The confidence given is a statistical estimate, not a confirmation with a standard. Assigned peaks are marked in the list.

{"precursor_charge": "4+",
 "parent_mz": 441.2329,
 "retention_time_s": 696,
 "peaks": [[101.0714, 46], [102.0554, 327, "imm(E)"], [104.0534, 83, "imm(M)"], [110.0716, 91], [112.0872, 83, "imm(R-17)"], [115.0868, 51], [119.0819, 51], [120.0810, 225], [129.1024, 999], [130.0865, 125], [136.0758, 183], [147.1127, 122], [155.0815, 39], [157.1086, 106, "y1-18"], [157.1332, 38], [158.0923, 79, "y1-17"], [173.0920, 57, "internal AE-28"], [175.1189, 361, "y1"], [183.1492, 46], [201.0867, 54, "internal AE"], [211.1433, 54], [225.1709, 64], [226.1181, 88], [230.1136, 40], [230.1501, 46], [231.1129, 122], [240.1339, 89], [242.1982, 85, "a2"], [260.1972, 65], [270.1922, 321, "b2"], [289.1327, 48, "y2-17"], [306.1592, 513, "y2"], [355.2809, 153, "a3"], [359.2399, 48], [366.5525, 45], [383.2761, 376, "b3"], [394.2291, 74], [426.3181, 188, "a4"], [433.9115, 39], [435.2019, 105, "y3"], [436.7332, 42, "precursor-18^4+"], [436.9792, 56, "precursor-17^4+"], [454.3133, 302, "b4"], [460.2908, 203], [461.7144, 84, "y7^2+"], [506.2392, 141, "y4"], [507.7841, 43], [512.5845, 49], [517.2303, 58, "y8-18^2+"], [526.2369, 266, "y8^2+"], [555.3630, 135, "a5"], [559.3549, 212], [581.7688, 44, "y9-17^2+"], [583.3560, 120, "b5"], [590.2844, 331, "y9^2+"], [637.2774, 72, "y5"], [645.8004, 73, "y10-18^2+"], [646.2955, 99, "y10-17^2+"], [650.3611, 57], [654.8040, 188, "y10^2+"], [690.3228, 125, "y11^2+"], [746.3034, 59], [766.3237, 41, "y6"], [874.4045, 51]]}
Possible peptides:
#1 RLLAEKEREMAEMR (confidence 0.99)
Molecular formula: C72H128N24O23S2
Monoisotopic mass: 1760.9026 Da
Precursor error: -0.0 ppm
Matched intensity: 60%
Protein: Prelamin-A/C (LMNA, P02545)
Residues: 336-349
Organism: Homo sapiens
Order taken from the database: R1-L2

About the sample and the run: organism=Homo sapiens. The study maps proteome changes in primary human peripheral blood mononuclear cells after inflammatory stimulation and after treatment of activated cells with the glucocorticoid dexamethasone. This dataset holds the nuclear protein fraction of stimulated, dexamethasone-treated cells from three donors, each split into four fractions and measured twice. Sample conditions: material: peripheral blood mononuclear cells; treatment: inflammatory stimulation plus dexamethasone; extract: nuclear proteins; method: Q Exactive LC-MS/MS. Enzyme: trypsin. Ions fragmented via HCD.